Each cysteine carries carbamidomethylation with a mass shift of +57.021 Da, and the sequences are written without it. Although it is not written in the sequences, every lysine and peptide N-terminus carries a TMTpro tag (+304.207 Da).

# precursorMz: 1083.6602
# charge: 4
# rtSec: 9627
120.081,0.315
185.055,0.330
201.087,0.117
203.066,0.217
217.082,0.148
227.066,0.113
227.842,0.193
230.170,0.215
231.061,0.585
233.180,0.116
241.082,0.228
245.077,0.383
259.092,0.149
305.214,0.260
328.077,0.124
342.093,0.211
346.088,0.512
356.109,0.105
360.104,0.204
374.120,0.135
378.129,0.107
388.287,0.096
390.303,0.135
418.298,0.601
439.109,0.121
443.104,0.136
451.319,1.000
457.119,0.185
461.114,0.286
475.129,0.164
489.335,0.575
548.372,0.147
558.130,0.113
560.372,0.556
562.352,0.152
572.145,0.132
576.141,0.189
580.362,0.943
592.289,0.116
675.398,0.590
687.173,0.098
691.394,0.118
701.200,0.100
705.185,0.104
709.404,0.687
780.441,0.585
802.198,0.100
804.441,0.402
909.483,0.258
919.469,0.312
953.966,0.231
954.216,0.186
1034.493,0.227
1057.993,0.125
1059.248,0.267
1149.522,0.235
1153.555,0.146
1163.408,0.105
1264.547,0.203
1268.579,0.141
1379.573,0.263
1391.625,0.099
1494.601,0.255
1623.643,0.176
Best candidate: LAADEDDDDDDEEDDDEDDDDDDFDDEEAEEK
ID confidence: 99%
Mods: only the fixed ones
Elemental formula: C158[13C]14H245N35[15N]4O91
Monoisotopic mass: 4330.6094 Da
Precursor mass error: +0.5 ppm
Explained intensity: 78%
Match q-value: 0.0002
Species: Homo sapiens
Neutral mass: 4330.612 Da
Residues the ladder does not order: E13-F24, D26-E27
Assignments:
* 451.319 = y1
* 580.362 = y2
* 709.404 = y3
* 418.298 = b1
* 675.398 = b4
* 780.441 = y4
* 231.061 = DD internal
* 489.335 = b2
* 560.372 = b3
* 346.088 = DDD internal
* 804.441 = b5
* 245.077 = DE internal
* 120.081 = imm. F
* 919.469 = b6
* 461.114 = DDDD internal
* 1379.573 = b10
* 305.214 = intact tag
* 909.483 = y5
* 1494.601 = b11
* 1149.522 = b8
* 241.082 = EE-H2O internal
* 1034.493 = b7
* 203.066 = DD-CO internal
* 342.093 = DED-H2O internal
* 360.104 = DED internal
* 1264.547 = b9
* 1623.643 = b12
* 475.129 = DEDD internal
* 562.352 = y2-H2O
* 259.092 = EE internal
* 217.082 = DE-CO internal
* 1153.555 = y7
* 1268.579 = y8
* 390.303 = a1
* 374.120 = DEE internal
* 691.394 = y3-H2O
* 201.087 = EA internal
* 227.066 = DE-H2O internal
* 378.129 = DDF internal
* 356.109 = DEE-H2O internal

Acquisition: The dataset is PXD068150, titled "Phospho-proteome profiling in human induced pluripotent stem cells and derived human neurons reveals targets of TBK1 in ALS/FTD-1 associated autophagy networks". The biological source of the sample is Homo sapiens. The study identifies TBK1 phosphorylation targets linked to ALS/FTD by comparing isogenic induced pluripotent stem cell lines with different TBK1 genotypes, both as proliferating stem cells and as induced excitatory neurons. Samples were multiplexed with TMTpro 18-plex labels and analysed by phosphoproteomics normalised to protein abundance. Conditions of this sample: method: TMTpro 18-plex, Orbitrap HCD MS2. Proteolytic enzyme: trypsin. Precursor fragmentation: HCD.